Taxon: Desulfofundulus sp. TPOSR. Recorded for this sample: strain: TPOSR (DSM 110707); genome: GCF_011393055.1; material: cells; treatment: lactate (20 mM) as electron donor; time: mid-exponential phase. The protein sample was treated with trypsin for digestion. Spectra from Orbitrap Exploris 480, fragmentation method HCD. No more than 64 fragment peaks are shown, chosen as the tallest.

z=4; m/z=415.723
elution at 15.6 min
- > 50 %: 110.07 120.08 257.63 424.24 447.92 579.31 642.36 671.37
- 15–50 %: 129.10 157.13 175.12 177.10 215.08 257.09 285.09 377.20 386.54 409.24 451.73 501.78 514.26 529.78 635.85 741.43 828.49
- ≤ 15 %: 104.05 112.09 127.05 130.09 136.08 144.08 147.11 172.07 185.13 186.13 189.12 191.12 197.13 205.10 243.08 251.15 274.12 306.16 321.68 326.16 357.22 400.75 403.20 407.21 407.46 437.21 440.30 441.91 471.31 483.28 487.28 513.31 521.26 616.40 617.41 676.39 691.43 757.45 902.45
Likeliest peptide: NGFALVRPPGHHAMR
Chance of being right: 99%
Modified residues: none; Molecular formula: C73H114N26O17S; Share of listed intensity explained: 64%; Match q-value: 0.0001; Observed mass: 1658.863 Da; Order not fixed by the main ion series: N1-G2, P9-G10
What each peak is: 104.05 (imm. M) | 110.07 (imm. H) | 112.09 (imm. R-17) | 120.08 (imm. F) | 144.08 (a2) | 157.13 (AL-28 internal) | 172.07 (b2) | 175.12 (y1) | 177.10 (GF-28 internal) | 185.13 (AL internal) | 205.10 (GF internal) | 257.63 (y4^2) | 306.16 (y2) | 326.16 (y5^2) | 377.20 (y3) | 386.54 (y10^3) | 403.20 (y7^2) | 424.24 (y11^3) | 440.30 (ALVR internal) | 447.92 (y12^3) | 451.73 (y8^2) | 514.26 (y4) | 521.26 (y9-17^2) | 529.78 (y9^2) | 579.31 (y10^2) | 635.85 (y11^2) | 671.37 (y12^2) | 902.45 (y8)